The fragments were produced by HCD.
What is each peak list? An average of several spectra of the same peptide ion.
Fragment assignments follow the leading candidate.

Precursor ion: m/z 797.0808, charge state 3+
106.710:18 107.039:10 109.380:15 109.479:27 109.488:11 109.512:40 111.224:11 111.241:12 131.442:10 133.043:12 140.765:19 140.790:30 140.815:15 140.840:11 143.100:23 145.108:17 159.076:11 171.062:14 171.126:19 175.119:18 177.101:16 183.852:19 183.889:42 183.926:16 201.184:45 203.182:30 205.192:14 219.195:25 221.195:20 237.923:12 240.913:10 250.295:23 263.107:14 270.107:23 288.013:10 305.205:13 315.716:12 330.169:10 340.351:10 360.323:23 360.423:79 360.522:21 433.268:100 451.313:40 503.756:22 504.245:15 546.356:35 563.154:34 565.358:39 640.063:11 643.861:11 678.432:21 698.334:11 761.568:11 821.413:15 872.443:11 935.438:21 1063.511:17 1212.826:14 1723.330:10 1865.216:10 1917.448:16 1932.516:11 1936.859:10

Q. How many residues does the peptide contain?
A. 16 amino acid residues.

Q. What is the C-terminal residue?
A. Lysine, i.e. K.

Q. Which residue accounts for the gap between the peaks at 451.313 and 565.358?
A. It works out to 114.045, which fits asparagine (N) (residue mass 114.043).

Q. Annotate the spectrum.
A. y1 = 451.313; y2 = 565.358; y3 = 678.432; b1 = 433.268; b2 = 546.356; b4 = 821.413; b5 = 935.438; b7 = 1063.511; imm. C(cam) = 133.043; tag ion = 305.205

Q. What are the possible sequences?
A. [+304.2054]-QLC[+57.0215]DNAGFDATDVLNK[+304.2054] - confident

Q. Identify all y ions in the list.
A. y1, y2 and y3.

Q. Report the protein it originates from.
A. T-complex protein 1 subunit eta (CCT7, Q9SF16), residues 451 to 466.

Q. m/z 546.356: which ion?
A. The peak at m/z 546.356 is assigned to b2, which represents the first 2 residues (QL), charge 1+.

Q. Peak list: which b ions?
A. b1, b2, b4, b5 and b7.